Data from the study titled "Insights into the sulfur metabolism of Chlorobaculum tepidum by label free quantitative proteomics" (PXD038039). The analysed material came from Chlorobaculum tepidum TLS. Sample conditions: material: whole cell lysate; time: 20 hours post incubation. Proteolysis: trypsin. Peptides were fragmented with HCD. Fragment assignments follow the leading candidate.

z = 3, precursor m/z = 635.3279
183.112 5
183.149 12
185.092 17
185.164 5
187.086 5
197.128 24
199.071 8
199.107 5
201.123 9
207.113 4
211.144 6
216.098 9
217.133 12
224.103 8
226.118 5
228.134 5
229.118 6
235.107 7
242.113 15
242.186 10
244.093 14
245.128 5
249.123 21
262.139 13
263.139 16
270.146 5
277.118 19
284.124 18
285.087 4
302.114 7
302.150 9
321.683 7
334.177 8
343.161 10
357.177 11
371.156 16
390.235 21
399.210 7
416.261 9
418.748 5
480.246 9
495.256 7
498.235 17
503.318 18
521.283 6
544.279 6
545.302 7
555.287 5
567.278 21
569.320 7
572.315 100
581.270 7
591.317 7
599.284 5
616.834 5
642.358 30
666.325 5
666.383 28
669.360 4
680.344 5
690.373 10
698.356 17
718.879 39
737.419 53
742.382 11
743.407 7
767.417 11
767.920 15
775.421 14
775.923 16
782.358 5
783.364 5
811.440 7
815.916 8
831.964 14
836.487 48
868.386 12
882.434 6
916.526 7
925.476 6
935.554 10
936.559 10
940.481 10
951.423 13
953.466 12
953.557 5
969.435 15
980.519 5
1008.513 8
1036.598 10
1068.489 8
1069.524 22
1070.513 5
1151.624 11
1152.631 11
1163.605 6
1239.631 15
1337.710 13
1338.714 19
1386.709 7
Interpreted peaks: 262.139 -> y(2) +DK, 390.235 -> y(3) +K, 503.318 -> y(4) +L, 666.383 -> y(5) +Y, 737.419 -> y(6) +A, 836.487 -> y(7) +V, 418.748 -> y(7)²⁺, 935.554 -> y(8) +V, 1036.598 -> y(9) +T, 1151.624 -> y(10) +D, 1337.710 -> y(11) +W, 669.360 -> y(11)²⁺, 767.417 -> y(13)²⁺ +PV, 185.092 -> b(2) +SP, 242.113 -> b(3) +G, 371.156 -> b(4) +E, 567.278 -> b(6) +PV, 868.386 -> b(8) +WD, 969.435 -> b(9) +T, 1068.489 -> b(10) +V, 224.103 -> b(3)-H2O, 951.423 -> b(9)-H2O, 343.161 -> a(4), 284.124 -> internal PGE, 334.177 -> internal VAY, 480.246 -> internal PGEPV, 498.235 -> internal PVWD, 599.284 -> internal PVWDT, 666.325 -> internal PGEPVW, 767.920 -> y(13)²⁺ iso1, 936.559 -> y(8) iso1, 1152.631 -> y(10) iso1, 1338.714 -> y(11) iso1
Top hit: SPGEPVWDTVVAYLKDK
Estimated confidence: highly likely, 90%
Calculated monoisotopic mass: 1902.9727 Da | Bonds covered: 13 of 16 | From protein: Sulfur oxidation protein SoxB (soxB, Q8KDM5) | Position in protein: 575-591 | Organism: Chlorobaculum tepidum | Measured neutral mass: 1902.962 Da
Probable second peptide in the scan: FEFPFGIEEIEGIHSR, charge 3, m/z 636.32; its peaks: 277.118 -> b(2), 399.210 -> y(3), 698.356 -> y(6), 811.440 -> y(7), 940.481 -> y(8), 1069.524 -> y(9), 1239.631 -> y(11), 1386.709 -> y(12)